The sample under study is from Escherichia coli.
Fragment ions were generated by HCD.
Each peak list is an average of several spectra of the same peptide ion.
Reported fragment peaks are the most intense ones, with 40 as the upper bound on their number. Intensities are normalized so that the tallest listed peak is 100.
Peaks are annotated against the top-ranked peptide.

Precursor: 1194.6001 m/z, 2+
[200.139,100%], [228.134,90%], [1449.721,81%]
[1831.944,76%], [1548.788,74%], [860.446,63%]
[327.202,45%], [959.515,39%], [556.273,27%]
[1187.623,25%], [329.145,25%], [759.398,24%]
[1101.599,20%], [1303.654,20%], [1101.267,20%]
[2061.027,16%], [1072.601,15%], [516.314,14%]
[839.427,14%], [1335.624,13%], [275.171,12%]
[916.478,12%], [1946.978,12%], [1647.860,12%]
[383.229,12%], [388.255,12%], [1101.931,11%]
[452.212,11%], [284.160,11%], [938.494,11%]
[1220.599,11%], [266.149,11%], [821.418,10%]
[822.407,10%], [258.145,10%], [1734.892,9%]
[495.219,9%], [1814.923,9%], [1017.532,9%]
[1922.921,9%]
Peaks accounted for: 275.171 = y2 +QK | 388.255 = y3 +I | 516.314 = y4 +Q | 759.398 = y6 +NE | 860.446 = y7 +T | 959.515 = y8 +V | 1072.601 = y9 +I | 1187.623 = y10 +D | 1449.721 = y12 +FD | 1548.788 = y13 +V | 1647.860 = y14 +V | 1734.892 = y15 +S | 1831.944 = y16 +P | 916.478 = y16 2+ | 1946.978 = y17 +D | 228.134 = b2 +NI | 327.202 = b3 +V | 258.145 = y2-NH3 | 1814.923 = y16-NH3 | 200.139 = a2 | 266.149 = internal PSV-H2O | 284.160 = internal PSV | 383.229 = internal PSVV
Top candidate: NIVN(+0.98)DPSVVFDDIVTNEQIQK - secure
Modifications: deamidation on N4 | Theoretical neutral mass: 2387.1856 Da | Share of listed intensity explained: 76% | Source protein: Ribonucleoside-diphosphate reductase 1 subunit beta (nrdB, P69924) | Protein's organism: Escherichia coli | Stretches of unproven order: N1-I2, F10-D11, N16-E17, Q20-K21